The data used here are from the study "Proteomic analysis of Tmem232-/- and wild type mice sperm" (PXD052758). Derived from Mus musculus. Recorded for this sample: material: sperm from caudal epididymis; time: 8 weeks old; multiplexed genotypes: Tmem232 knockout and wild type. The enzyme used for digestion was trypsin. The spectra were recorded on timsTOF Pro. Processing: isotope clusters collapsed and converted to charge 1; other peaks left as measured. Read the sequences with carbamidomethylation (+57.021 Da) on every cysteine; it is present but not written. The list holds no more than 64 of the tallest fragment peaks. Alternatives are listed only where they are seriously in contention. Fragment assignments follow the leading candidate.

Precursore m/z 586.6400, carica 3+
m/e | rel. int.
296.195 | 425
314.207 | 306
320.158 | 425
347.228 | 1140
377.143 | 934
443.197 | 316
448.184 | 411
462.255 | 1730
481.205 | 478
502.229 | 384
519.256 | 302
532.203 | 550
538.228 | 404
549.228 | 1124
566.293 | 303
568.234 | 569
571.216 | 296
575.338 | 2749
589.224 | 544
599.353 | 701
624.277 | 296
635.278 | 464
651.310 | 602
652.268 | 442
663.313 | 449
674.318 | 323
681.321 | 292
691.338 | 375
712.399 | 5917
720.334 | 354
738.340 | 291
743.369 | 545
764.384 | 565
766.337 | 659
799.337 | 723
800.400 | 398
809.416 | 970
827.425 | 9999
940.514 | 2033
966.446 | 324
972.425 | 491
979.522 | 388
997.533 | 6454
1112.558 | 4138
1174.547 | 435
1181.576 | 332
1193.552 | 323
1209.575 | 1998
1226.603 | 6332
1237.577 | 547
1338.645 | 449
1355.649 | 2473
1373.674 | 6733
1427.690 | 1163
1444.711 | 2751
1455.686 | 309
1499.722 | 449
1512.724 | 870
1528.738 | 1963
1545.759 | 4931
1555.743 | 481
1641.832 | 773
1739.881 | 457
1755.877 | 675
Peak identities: b(3)-H2O = 296.195; b(3) = 314.207; int TAF = 320.158; y(3) = 347.228; int FND = 377.143; int AFND = 448.184; y(4) = 462.255; int N[Deamidated]HLD = 481.205; y(5) = 575.338; y(6) = 712.399; b(7)-H2O = 743.369; y(14)-H2O++ = 764.384; b(8)-H2O = 800.400; y(7)-H2O = 809.416; y(7) = 827.425; y(8) = 940.514; y(9)-H2O = 979.522; y(9) = 997.533; y(10) = 1112.558; y(11)-NH3 = 1209.575; y(11) = 1226.603; y(12)-H2O = 1355.649; y(12) = 1373.674; y(13)-NH3 = 1427.690; y(13) = 1444.711; y(14)-NH3 = 1528.738; y(14) = 1545.759; y(15)-NH3 = 1641.832
Candidates:
1. VITAFNDGLN[Deamidated]HLDSLK: 0.99
Mods: deamidation on N10; Theoretical neutral mass: 1756.8996 Da; Precursor mass error: -0.8 ppm; Explained intensity: 80%; Bonds covered: 12 of 15; Order not fixed by the main ion series: V1-I2, S14-K16